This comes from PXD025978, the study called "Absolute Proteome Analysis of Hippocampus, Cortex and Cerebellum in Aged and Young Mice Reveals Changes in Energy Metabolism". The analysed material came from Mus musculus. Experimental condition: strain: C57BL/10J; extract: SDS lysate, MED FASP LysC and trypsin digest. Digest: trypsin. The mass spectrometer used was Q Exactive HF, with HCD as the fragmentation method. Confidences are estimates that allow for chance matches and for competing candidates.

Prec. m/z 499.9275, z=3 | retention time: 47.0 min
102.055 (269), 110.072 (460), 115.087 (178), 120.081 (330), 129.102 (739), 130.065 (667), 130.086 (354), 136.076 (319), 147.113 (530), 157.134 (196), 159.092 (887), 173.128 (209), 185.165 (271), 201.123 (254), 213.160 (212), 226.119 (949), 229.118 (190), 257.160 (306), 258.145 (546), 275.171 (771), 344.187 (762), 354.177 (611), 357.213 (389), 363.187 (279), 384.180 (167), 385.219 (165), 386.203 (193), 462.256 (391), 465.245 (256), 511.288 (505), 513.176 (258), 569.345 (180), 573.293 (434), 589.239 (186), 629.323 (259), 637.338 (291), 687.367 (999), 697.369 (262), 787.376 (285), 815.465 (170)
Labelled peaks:
102.06  imm E
129.10  y_1-H2O
130.09  y_1-NH3
147.11  y_1
159.09  imm W
201.12  int LD-CO
226.12  int PQ
229.12  int LD
258.15  y_2-H2O
344.19  y_6++
357.21  b_3
363.19  y_3
462.26  y_4
511.29  b_5
573.29  y_5-NH3
687.37  y_6
697.37  b_6
Peptide call: KLDPGWNPQVSEK
Match confidence: 0.99
Modifications: none
Formula: C67H104N18O21
Calculated mass: 1496.7623 Da
Backbone bonds with an ion: 7 of 12
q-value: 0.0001
From protein: Acyl-CoA-binding domain-containing protein 6 (Acbd6, Q9D061)
Residues the ladder does not order: K1-D3, P4-G5, P8-Q9, S11-E12